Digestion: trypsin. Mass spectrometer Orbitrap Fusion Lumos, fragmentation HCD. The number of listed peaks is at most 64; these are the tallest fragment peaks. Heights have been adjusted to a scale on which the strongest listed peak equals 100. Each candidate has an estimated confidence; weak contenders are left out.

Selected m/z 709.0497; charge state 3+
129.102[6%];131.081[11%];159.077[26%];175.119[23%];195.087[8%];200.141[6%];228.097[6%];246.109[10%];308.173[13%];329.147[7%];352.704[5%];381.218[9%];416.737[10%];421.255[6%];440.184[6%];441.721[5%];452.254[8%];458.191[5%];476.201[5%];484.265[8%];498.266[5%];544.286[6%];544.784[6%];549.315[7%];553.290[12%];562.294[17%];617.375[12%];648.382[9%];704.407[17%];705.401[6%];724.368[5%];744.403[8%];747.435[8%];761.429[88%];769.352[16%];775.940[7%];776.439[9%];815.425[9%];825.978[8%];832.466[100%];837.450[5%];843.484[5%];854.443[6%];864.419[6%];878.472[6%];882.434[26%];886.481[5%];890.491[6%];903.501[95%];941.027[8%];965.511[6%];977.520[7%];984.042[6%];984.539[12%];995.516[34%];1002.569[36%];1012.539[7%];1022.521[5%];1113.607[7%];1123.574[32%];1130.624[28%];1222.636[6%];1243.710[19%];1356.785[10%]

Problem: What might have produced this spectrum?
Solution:
#1 TGSTEVGHLIQVAAGSSNLKR (confidence 99%)

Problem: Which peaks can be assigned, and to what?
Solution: 175.12 y1; 617.38 y5; 704.41 y6; 352.70 y6++; 761.43 y7; 381.22 y7++; 832.47 y8; 416.74 y8++; 903.50 y9; 452.25 y9++; 1002.57 y10; 1130.62 y11; 1243.71 y12; 1356.79 y13; 747.44 y14++; 775.94 y15++; 984.04 y19++; 1012.54 y20++; 159.08 b2; 246.11 b3; 476.20 b5; 769.35 b8; 882.43 b9; 441.72 b9++; 995.52 b10; 498.27 b10++; 1123.57 b11; 562.29 b11++; 1222.64 b12; 200.14 y3-NH3++; 744.40 y7-NH3; 886.48 y9-NH3; 1113.61 y11-NH3; 228.10 b3-H2O; 329.15 b4-H2O; 458.19 b5-H2O; 864.42 b9-H2O; 553.29 b11-H2O++; 131.08 a2; 854.44 a9; 195.09 int GH; 308.17 int GHL; 421.26 int GHLI; 776.44 y15++ 13C; 984.54 y19++ 13C

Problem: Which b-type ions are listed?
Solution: b2, b3, b5, b8, b9, b10, b11 and b12.